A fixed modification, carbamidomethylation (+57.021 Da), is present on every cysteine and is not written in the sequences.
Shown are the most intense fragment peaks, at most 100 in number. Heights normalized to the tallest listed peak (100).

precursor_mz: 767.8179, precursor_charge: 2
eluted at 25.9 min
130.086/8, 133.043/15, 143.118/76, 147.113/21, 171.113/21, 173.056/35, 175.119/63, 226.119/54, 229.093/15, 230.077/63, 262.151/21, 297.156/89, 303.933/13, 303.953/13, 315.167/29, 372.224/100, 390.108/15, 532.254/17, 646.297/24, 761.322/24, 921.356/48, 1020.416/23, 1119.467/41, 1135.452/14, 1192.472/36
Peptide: GDGIGDVCDNCPQK (very strong)
Modified residues: only the fixed ones
Cleavages seen: 11 of 13
Protein: Cartilage oligomeric matrix protein (COMP, F6U3D3)
Location: 404-417
Cleavage: one end was not made by the enzyme
Peak labels: 147.113: y_1; 372.224: y_3; 532.254: y_4; 646.297: y_5; 761.322: y_6; 921.356: y_7; 1020.416: y_8; 1135.452: y_9; 1192.472: y_10; 173.056: b_2; 230.077: b_3; 130.086: y_1-NH3; 143.118: internal GI-CO; 171.113: internal GI; 226.119: internal PQ; 390.108: internal CDN; 133.043: C(cam) immonium

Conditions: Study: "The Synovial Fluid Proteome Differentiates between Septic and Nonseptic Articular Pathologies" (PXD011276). The sample was taken from Equus caballus. Sample conditions: material: synovial fluid; health: osteochondrosis; extract: ProteoMiner low-abundance protein enrichment, on-bead tryptic digest. Peptides were produced with trypsin as the protease. The instrument used was Q Exactive.